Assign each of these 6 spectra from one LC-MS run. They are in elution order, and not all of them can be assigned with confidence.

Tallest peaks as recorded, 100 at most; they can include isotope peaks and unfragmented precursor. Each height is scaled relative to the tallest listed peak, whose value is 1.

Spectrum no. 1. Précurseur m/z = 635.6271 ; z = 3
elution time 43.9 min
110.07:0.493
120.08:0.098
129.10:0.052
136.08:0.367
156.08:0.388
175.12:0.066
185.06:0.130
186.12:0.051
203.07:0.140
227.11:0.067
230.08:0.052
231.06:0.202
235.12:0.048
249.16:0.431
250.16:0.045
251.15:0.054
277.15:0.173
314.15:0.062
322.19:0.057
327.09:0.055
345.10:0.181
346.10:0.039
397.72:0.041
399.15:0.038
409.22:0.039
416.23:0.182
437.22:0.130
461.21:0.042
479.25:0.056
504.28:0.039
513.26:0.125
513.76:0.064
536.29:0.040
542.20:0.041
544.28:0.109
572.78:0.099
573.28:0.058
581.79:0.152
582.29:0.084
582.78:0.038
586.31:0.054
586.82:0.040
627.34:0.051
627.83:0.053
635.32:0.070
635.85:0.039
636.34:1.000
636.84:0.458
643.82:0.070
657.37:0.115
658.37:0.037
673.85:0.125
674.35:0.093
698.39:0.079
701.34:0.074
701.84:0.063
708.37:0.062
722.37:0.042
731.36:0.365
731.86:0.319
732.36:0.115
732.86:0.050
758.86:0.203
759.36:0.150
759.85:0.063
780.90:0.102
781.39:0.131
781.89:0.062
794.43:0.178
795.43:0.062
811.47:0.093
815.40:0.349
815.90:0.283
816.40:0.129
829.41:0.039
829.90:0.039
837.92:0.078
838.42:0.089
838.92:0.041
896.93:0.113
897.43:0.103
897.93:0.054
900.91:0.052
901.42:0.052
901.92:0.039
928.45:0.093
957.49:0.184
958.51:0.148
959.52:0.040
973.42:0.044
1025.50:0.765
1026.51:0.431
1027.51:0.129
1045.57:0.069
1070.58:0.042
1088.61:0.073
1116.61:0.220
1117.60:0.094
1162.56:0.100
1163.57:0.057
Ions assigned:
Imm-H 110.07
Imm-F 120.08
Imm-Y 136.08
y1 175.12
a2 203.07
int(N(+0.98)N) 230.08
b2 231.06
int(HP) 235.12
int(IH) 251.15
int(AIH) 322.19
b3-H2O 327.09
b3 345.10
int(DAIH) 437.22
y4 504.28
y9^2+ 513.26
y9^2+ iso1 513.76
y10-H2O^2+ 572.78
y10-H2O^2+ iso1 573.28
y10^2+ 581.79
y10^2+ iso1 582.29
int(PGYGFL) 635.32
y12^2+ 673.85
y12^2+ iso1 674.35
y6 708.37
y13^2+ 731.36
y13^2+ iso1 731.86
y13^2+ iso2 732.36
y14^2+ 780.90
y15-NH3^2+ 829.41
y15^2+ 837.92
y15^2+ iso1 838.42
y15^2+ iso2 838.92
y8 928.45
y9 1025.50
y9 iso1 1026.51
y9 iso2 1027.51
y10 1162.56
y10 iso1 1163.57
Rank 1: DN(+0.98)NVDAIHPGYGFLSER
Posterior probability: 0.80
Could also be: DNN(+0.98)VDAIHPGYGFLSER (0.15)
The fragments leave the site open.

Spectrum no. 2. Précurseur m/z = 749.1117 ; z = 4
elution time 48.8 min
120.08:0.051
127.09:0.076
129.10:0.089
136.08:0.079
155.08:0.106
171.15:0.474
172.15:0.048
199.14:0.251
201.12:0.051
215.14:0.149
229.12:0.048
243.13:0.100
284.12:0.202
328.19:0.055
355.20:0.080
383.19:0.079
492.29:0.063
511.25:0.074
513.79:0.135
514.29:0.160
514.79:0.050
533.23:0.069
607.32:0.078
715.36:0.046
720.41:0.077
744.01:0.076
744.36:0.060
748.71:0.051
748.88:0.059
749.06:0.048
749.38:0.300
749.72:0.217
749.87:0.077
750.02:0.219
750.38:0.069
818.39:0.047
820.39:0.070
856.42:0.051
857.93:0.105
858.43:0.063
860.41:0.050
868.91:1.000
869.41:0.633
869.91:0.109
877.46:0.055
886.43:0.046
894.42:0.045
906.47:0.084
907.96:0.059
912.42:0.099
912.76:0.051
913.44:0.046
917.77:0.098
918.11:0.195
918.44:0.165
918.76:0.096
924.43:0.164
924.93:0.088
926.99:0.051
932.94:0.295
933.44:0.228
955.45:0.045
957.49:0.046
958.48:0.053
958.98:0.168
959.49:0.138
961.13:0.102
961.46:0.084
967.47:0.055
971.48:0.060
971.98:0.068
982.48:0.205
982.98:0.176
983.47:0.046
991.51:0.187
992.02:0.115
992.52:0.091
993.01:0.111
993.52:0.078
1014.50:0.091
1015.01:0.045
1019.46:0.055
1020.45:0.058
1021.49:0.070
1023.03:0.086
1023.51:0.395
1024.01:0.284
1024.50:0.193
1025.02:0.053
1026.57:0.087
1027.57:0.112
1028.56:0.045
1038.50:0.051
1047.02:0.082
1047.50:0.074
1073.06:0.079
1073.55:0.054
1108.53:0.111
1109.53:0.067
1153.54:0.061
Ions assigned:
Imm-F 120.08
y1-H2O 129.10
Imm-Y 136.08
a2 215.14
b2 243.13
y8-NH3^2+ 511.25
y14^2+ 886.43
b16-NH3^2+ 912.42
y23^3+ 917.77
b8 924.43
y16^2+ 971.48
y16^2+ iso1 971.98
y8-NH3 1021.49
y8 1038.50
y9 1153.54
Rank 1: LEADLHNMQGLVEDFKN(+0.98)KYEDEINK
Posterior probability: 0.90
Could also be: LEADLHNMQGLVEDFKNKYEDEIN(+0.98)K (0.10)
The fragments leave the site open.

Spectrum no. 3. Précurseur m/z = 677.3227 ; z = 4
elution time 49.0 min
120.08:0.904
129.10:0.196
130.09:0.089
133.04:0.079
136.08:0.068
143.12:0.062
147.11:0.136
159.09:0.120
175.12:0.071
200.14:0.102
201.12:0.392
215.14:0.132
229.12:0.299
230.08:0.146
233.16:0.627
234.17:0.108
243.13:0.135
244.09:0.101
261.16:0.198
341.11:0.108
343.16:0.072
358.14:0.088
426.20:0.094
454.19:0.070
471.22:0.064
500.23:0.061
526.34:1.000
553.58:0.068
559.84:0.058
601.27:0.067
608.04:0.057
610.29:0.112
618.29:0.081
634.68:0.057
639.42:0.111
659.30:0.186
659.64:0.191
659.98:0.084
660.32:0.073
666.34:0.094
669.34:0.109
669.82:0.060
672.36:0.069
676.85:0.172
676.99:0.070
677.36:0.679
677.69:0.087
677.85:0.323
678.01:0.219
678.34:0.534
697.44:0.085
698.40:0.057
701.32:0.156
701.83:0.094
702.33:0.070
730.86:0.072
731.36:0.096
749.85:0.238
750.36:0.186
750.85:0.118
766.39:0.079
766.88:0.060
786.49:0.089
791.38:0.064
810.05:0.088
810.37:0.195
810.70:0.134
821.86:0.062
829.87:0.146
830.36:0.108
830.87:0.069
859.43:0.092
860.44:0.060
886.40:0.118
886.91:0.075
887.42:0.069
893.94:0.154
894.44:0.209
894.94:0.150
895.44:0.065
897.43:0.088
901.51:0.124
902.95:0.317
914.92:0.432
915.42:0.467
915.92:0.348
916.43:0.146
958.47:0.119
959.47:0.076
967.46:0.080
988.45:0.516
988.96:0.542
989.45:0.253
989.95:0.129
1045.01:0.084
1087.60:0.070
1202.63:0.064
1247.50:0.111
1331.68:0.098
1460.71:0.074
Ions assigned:
Imm-F 120.08
y1-H2O 129.10
y1-NH3 130.09
Imm-C(cam) 133.04
y1 147.11
a2 233.16
a2 iso1 234.17
b2 261.16
int(DNI) 343.16
int(QDN) 358.14
int(IQDN) 471.22
y12^3+ 500.23
y13^3+ 553.58
b5-NH3 601.27
y15^3+ 610.29
b5 618.29
y16^3+ 659.30
y16^3+ iso1 659.64
y16^3+ iso2 659.98
y11^2+ 701.32
y11^2+ iso1 701.83
y11^2+ iso2 702.33
b6 731.36
y12^2+ 749.85
y12^2+ iso1 750.36
y13^2+ 829.87
y14^2+ 886.40
y14^2+ iso1 886.91
y15^2+ 914.92
y15^2+ iso1 915.42
y15^2+ iso2 915.92
y15^2+ iso3 916.43
y8-NH3 958.47
y8-NH3 iso1 959.47
y16^2+ 988.45
y16^2+ iso1 988.96
y17^2+ 1045.01
Rank 1: FIQDNIFGIC(+57.02)PH(+57.02)MTDDNKDQLK
Posterior probability: 0.65

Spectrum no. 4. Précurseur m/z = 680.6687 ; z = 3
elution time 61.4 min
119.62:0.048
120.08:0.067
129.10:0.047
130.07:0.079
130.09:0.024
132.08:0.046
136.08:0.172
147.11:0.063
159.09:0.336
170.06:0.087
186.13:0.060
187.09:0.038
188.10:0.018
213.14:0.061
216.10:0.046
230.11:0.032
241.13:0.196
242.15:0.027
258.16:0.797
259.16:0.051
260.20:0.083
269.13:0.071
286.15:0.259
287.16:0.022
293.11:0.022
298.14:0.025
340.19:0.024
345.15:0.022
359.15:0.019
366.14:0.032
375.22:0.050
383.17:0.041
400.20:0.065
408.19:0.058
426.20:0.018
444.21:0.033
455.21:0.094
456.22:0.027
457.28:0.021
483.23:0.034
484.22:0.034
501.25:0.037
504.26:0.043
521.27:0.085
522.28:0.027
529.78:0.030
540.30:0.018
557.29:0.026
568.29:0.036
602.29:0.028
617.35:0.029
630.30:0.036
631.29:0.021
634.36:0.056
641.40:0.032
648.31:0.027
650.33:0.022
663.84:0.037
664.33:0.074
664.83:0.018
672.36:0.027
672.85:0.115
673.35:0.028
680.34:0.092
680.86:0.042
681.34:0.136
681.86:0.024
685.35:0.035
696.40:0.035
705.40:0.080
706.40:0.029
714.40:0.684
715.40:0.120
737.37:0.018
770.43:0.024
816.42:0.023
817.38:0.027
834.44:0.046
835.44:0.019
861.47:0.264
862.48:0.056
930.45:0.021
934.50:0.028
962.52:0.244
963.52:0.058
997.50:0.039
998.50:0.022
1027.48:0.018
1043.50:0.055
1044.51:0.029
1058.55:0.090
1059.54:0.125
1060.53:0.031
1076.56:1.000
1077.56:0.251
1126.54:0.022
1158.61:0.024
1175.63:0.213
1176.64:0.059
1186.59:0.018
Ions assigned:
y1-H2O 129.10
y1-NH3 130.09
Imm-Y 136.08
y1 147.11
b3-H2O 298.14
y3 408.19
b4-H2O 426.20
b4 444.21
y4-CH4SO 457.28
y4 521.27
y4 iso1 522.28
b5 557.29
y5 634.36
y6-CH4SO 641.40
b6 685.35
y6 705.40
y6 iso1 706.40
y7 834.44
y7 iso1 835.44
y8 997.50
y8 iso1 998.50
b9 1043.50
b9 iso1 1044.51
y9 1126.54
Rank 1: N(+0.98)SIQLQTQEYEALLNM(+15.99)K
Posterior probability: 0.70
Could also be: NSIQ(+0.98)LQTQEYEALLNM(+15.99)K (0.15)
The fragments leave the site open.

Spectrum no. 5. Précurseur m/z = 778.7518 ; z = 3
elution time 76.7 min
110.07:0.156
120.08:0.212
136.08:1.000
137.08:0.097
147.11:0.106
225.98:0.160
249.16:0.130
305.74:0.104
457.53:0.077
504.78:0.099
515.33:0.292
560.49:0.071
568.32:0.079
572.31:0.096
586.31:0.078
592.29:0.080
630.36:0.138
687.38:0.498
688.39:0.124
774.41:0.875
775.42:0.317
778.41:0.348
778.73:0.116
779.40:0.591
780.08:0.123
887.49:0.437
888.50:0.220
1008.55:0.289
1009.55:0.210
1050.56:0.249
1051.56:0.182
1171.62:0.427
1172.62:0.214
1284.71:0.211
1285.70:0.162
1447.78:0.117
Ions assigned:
Imm-H 110.07
Imm-F 120.08
Imm-Y 136.08
Imm-Y iso1 137.08
b9^2+ 504.78
y4 515.33
b10^2+ 586.31
y5 630.36
y6 687.38
y6 iso1 688.39
y7 774.41
y7 iso1 775.42
y8 887.49
y8 iso1 888.50
b9 1008.55
b9 iso1 1009.55
y9 1050.56
y9 iso1 1051.56
b10 1171.62
b10 iso1 1172.62
b11 1284.71
b12 1447.78
Rank 1: IFHPLTGLEYLYLSGN(+0.98)NILR
Posterior probability: 0.85

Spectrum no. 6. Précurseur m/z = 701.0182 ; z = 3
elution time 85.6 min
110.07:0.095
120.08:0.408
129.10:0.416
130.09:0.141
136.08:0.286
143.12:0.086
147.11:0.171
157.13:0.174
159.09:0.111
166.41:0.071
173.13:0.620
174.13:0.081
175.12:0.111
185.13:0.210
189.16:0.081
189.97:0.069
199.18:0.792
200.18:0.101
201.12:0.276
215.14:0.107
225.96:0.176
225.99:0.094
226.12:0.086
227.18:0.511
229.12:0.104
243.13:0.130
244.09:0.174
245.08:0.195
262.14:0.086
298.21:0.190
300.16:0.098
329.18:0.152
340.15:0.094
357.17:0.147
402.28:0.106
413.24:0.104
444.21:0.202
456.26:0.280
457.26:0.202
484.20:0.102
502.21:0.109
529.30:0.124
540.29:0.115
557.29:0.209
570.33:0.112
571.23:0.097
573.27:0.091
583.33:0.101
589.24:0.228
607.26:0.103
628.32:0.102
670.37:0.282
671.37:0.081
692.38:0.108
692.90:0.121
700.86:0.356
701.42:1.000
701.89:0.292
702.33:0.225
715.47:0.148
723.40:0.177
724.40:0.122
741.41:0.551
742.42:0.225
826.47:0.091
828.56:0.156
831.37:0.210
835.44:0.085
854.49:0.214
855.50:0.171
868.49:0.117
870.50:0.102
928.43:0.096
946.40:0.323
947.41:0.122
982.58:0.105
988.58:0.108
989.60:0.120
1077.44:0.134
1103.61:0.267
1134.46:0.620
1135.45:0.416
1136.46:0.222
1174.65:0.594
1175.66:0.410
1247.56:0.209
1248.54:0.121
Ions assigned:
y1-H2O 129.10
y1-NH3 130.09
y1 147.11
a2 173.13
a2 iso1 174.13
b2 201.12
y2 262.14
int(IIA) 298.21
b3 329.18
int(LQD) 357.17
int(DIIA) 413.24
b4 444.21
y4-H2O 484.20
y4 502.21
a5 529.30
b5 557.29
y5-H2O 571.23
y5 589.24
b6 670.37
b7-H2O 723.40
b7-H2O iso1 724.40
b7 741.41
b7 iso1 742.42
y7 831.37
b8 854.49
b8 iso1 855.50
y8 946.40
y8 iso1 947.41
y9 1077.44
y10 1134.46
y11 1247.56
Rank 1: SLQDIIAILGMDELSE(-18.01)EDK
Posterior probability: 0.30
Could also be: SLQDIIAILGMDELSEE(-18.01)DK (0.30); SLQDIIAILGMDELSEED(-18.01)K (0.20); SLQDIIAILGMDELS(-18.01)EEDK (0.05)
The fragments leave the site open.

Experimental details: The biological source of the sample is Scophthalmus maximus. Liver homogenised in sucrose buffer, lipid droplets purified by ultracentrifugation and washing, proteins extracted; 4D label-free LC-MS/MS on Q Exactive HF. Sample conditions: material: liver lipid droplets; time: 48 hours post-injection; treatment: PBS injection (control). Peptides were generated by digestion with trypsin. MS instrument: Q Exactive HF | fragmentation: HCD.